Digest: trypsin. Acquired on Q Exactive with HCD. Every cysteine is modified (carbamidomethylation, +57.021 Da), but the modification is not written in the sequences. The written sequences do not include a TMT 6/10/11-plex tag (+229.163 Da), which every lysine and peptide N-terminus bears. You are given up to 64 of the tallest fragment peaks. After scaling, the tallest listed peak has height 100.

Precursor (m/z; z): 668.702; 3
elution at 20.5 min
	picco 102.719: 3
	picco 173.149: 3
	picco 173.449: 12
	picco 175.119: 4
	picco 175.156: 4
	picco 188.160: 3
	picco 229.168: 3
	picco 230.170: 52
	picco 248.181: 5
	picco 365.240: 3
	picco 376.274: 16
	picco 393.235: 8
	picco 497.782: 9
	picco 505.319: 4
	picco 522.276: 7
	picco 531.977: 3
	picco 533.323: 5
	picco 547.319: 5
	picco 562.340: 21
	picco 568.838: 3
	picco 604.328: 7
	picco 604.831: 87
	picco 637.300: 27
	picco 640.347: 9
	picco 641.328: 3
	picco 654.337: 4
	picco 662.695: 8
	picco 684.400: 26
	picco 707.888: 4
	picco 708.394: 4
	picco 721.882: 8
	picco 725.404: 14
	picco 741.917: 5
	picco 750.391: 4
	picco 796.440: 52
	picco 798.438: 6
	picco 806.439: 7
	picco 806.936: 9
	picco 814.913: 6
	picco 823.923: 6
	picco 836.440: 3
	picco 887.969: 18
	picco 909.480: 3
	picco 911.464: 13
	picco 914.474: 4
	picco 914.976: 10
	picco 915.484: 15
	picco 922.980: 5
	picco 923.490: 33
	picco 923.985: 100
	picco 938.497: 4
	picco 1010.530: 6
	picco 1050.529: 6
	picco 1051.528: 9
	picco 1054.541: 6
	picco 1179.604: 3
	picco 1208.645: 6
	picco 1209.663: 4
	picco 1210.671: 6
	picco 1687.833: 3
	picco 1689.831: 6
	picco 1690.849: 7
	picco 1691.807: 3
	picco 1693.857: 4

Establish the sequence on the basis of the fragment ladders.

At charge 3+, a precursor m/z of 668.702 gives a neutral mass of 2003.084 Da.

y ladder (C-terminus first), start = water + proton (19.018):
y1 376.274: +357.256 = K(+229.16)
y2 505.319: +129.045 = E
y3 562.340: +57.021 = G
y4 725.404: +163.064 = Y
y5 796.440: +71.036 = A
y6 911.464: +115.024 = D
y7 1010.530: +99.066 = V
End of the y ladder to MH+: 993.56 = a stretch that the mass alone does not identify

b-ion series, N-terminus onward, starting at 1.007 (a proton):
b1 393.235: +392.228 = Y with the terminal +229.16
b2 522.276: +129.041 = E
b3 637.300: +115.024 = D
b? 1208.645: +571.345 = a stretch that the mass alone does not identify

Between the cleavages of b 637.300 and y 1010.530, by the precursor mass: 357.27 = K(+229.16)

Result: YEDKVDAYGEK, 2003.082 Da (calculated).

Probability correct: 0.99
Annotation:
  604.831 b6++
  796.440 y5
  230.170 tag ion
  637.300 b3
  684.400 y8++
  562.340 y3
  376.274 y1
  725.404 y4
  911.464 y6
  497.782 b4++
  806.936 y10++ iso1
  640.347 b7++
  721.882 b8++
  393.235 b1
  662.695 precursor-H2O+++
  806.439 y10++
  522.276 b2
  1010.530 y7
  814.913 b10++
  1208.645 b6
  741.917 y9++
  547.319 b5++
  750.391 b9++
  505.319 y2
  365.240 a1